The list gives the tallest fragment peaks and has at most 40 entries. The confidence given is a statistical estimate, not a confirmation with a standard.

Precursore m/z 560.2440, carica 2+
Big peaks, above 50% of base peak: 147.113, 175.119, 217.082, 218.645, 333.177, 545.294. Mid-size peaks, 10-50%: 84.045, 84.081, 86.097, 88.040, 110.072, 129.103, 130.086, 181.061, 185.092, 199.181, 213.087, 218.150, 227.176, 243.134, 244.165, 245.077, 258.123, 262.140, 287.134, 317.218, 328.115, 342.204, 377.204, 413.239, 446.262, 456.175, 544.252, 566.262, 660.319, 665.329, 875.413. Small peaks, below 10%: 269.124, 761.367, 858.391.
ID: DENTDPATEK (high)
Mods: none; Mass error: +0.6 ppm; Precursor neutral mass: 1118.473 Da
Labelled peaks: y1 147.113, y3 377.204, y5 545.294, y6 660.319, y7 761.367, y8 875.413, b2 245.077, y1-18 129.103, y1-17 130.086, y8-17 858.391, a1 88.040, a2 217.082, imm E-18 84.045, imm K-17 84.081
Probable co-eluting peptide: DPDQVNSM(ox)AK/2 at m/z 560.75, with b2 213.087, y2 218.150, b3 328.115, b4 456.175, y5 566.262, y6 665.329

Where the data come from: Species of origin: Drosophila melanogaster. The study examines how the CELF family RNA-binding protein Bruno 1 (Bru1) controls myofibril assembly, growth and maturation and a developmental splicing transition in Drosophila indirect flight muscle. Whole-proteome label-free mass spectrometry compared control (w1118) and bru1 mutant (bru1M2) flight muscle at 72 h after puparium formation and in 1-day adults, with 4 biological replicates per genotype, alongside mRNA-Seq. Experimental condition: material: flight muscle. Protease for the digest: trypsin. Instrument = Q Exactive HF; fragmentation = HCD.